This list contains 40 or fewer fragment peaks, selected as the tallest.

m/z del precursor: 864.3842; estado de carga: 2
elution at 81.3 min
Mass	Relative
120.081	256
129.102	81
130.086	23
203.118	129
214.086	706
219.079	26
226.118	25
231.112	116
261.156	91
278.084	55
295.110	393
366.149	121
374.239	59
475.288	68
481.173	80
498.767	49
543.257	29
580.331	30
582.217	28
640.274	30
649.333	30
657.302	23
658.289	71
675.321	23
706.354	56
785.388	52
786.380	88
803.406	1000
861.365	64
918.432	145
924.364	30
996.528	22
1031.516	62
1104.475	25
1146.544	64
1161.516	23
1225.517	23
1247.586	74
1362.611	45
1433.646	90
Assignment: FM[Oxidation]ADTDLDPGC[Propionamide]TLNK (fairly confident, 90%)
Elemental formula: C72H114N18O27S2
Theoretical neutral mass: 1726.7542 Da
Precursor mass error: -0.2 ppm
Intensity explained: 72%
Bond coverage: 12 of 14
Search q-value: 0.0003
Measured neutral mass: 1726.754 Da
Residues the ladder does not order: F1-M2, N14-K15
Annotated peaks: 261.156 = y2; 374.239 = y3; 475.288 = y4; 649.333 = y5; 706.354 = y6; 803.406 = y7; 918.432 = y8; 1031.516 = y9; 1146.544 = y10; 1247.586 = y11; 1362.611 = y12; 1433.646 = y13; 295.110 = b2; 366.149 = b3; 481.173 = b4; 582.217 = b5; 129.102 = y1-H2O; 130.086 = y1-NH3; 785.388 = y7-H2O; 786.380 = y7-NH3; 231.112 = b2-CH4SO; 861.365 = b8-CH4SO; 219.079 = internal-M[Oxidation]A; 543.257 = internal-PGC[Propionamide]TL; 657.302 = internal-PGC[Propionamide]TLN; 120.081 = immonium F

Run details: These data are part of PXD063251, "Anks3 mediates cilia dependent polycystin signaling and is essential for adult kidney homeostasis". The sample under study is from Mus musculus. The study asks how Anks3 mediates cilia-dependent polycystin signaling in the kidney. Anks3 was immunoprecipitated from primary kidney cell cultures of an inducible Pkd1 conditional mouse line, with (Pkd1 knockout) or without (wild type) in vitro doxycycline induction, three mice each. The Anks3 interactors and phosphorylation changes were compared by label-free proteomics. Anti-Anks3 immunoprecipitation with Protein G magnetic beads; SDS-PAGE, 75 kDa band excised, in-gel reduction, alkylation and trypsin digestion; nanoACQUITY C18 nanoLC, Orbitrap HCD MS/MS, label-free quantitation, triplicate injections. The sample: strain: Pkd1 flox/flox; Pax8rtTA; TetOCre; material: primary kidney cell culture; extract: anti-Anks3 immunoprecipitate, 75 kDa gel band. Enzyme: trypsin. The measurements were made on Q Exactive Plus.